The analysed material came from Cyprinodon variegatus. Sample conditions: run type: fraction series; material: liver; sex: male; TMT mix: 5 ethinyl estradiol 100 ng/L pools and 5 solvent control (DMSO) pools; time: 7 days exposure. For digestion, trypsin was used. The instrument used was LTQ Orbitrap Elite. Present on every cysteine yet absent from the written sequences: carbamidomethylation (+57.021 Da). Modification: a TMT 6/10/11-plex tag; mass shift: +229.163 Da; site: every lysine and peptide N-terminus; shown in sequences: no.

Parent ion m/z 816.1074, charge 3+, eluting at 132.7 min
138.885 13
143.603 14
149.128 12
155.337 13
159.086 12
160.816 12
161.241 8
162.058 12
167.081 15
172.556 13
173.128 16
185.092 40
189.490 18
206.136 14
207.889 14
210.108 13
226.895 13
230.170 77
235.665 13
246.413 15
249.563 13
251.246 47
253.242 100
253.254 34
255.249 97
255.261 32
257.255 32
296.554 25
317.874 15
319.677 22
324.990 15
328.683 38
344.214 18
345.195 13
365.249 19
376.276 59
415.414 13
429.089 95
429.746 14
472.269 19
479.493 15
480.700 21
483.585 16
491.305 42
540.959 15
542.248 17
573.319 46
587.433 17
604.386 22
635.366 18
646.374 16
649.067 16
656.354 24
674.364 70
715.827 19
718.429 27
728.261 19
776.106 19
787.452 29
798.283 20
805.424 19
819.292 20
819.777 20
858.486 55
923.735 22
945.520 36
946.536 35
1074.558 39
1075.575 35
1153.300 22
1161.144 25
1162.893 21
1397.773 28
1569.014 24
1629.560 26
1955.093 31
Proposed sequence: NQTTIASEPSIEDLNLDK 99%
Modified residues: only the fixed ones | Formula: C99[13C]8H178N24[15N]2O38 | From protein: Drebrin 1 (A0A3Q2G3L2) | Species: Cyprinodon variegatus | Measured neutral mass: 2445.300 Da | Order not shown by the fragments: P9-I11, D13-L14
What each peak is:
  230.170 intact tag
  344.214 b1
  376.276 y1
  472.269 b2
  491.305 y2
  542.248 int PSIED
  573.319 b3
  604.386 y3
  646.374 a4
  656.354 b4-H2O
  674.364 b4
  718.429 y4
  787.452 b5
  858.486 b6
  945.520 b7
  946.536 y6
  1074.558 b8
  1075.575 y7